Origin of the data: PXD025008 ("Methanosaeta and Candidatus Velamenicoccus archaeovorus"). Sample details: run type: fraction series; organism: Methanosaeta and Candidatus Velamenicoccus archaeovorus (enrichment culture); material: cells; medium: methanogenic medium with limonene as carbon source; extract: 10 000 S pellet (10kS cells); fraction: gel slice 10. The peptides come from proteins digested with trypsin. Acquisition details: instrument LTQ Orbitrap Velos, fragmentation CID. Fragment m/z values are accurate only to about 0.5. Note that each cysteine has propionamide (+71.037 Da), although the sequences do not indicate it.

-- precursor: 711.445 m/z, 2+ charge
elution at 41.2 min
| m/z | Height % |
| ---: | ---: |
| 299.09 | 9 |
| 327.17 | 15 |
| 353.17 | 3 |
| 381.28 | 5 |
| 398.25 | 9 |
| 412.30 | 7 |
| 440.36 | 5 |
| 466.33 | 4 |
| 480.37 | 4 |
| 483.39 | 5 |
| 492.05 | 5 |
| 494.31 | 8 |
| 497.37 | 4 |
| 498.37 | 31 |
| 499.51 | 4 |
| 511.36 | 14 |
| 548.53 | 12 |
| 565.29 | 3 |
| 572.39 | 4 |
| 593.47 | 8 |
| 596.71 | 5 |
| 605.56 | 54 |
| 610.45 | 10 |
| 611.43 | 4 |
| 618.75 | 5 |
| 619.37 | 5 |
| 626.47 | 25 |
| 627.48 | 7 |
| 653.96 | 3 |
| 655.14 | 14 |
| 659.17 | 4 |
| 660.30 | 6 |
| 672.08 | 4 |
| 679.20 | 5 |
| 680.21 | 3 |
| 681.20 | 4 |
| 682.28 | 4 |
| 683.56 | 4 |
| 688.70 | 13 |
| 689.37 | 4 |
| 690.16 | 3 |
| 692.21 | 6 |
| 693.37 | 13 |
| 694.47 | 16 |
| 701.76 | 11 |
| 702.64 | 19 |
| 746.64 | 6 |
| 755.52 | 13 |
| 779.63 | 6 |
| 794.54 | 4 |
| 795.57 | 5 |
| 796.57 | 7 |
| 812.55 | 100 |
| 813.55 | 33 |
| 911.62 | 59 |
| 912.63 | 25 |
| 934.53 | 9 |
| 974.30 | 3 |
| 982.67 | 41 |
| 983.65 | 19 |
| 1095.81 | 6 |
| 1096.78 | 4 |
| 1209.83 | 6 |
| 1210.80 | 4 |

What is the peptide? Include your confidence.
IVNLAVGEKPILR
Probability: 0.99

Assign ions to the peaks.
327.17 -> b3, 412.30 -> a4, 440.36 -> b4, 480.37 -> y4-H2O, 483.39 -> a5, 494.31 -> b5-NH3, 498.37 -> y4, 499.51 -> y4 isotope, 511.36 -> b5, 548.53 -> y10++, 593.47 -> b6-NH3, 605.56 -> y11++, 610.45 -> b6, 611.43 -> b6 isotope, 626.47 -> y5, 627.48 -> y5 isotope, 655.14 -> y12++, 702.64 -> precursor-H2O++, 755.52 -> y6, 794.54 -> y7-H2O, 795.57 -> y7-NH3, 796.57 -> b8, 812.55 -> y7, 813.55 -> y7 isotope, 911.62 -> y8, 912.63 -> y8 isotope, 982.67 -> y9, 983.65 -> y9 isotope, 1095.81 -> y10, 1096.78 -> y10 isotope, 1209.83 -> y11, 1210.80 -> y11 isotope

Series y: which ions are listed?
y4, y5, y6, y7, y8, y9, y10, y11 and y12.

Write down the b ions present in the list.
b3, b4, b5, b6 and b8.

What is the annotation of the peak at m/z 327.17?
The peak at m/z 327.17 is assigned to b3, which represents the first 3 residues (IVN), charge 1+.

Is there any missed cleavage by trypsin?
None.